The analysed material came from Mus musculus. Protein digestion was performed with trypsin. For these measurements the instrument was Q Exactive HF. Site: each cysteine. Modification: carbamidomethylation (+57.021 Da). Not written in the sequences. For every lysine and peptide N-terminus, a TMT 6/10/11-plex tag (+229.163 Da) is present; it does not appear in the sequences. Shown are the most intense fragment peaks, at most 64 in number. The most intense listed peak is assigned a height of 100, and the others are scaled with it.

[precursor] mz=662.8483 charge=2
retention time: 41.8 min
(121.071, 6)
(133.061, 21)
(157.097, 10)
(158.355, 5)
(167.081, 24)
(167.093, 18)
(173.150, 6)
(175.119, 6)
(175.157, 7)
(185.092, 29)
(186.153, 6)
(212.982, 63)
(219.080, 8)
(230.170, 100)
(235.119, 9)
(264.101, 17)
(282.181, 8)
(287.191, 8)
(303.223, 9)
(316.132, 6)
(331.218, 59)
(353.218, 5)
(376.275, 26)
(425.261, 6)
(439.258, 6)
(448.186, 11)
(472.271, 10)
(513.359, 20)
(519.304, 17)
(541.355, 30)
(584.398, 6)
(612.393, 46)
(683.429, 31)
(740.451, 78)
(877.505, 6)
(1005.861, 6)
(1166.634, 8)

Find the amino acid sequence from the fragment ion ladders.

Converting the precursor at m/z 662.8483 (2+) to neutral mass gives 1323.682 Da.

y ladder from the C-terminus, baseline water + proton = 19.018:
y1 133.061: +114.043 = N
y2 264.101: +131.040 = M
y4 448.186: +184.085 = possibly P + S (order not shown)
MH+ - last y ion: 876.50 = residues left unassigned

Starting from a proton (1.007), the b series reads from the N-terminus:
b1 331.218: +330.211 = T with the terminal +229.16
b3 541.355: +210.137 = possibly L/I + P (order not shown)
b4 612.393: +71.038 = A
b5 683.429: +71.036 = A
b6 740.451: +57.022 = G
b7 877.505: +137.054 = H

Together the steps give T[210.137 Da]AAGH[184.085 Da]MN, with each open stretch written as its mass.

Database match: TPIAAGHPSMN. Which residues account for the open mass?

Gap 210.137 -> PI (210.137)
Gap 184.085 -> PS (184.085)
Total: 1323.681 Da calculated, 1323.682 Da from the precursor.

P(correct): 99%
Annotated peaks: 133.061 (y1); 157.097 (internal-PS-28); 167.081 (internal-PS-18); 185.092 (internal-PS); 219.080 (internal-SM); 230.170 (intact tag); 235.119 (internal-HP); 264.101 (y2); 282.181 (internal-PIA); 303.223 (a1); 316.132 (internal-PSM); 331.218 (b1); 353.218 (internal-PIAA); 439.258 (b7^2+); 448.186 (y4); 513.359 (a3); 541.355 (b3); 584.398 (a4); 612.393 (b4); 683.429 (b5); 740.451 (b6); 877.505 (b7)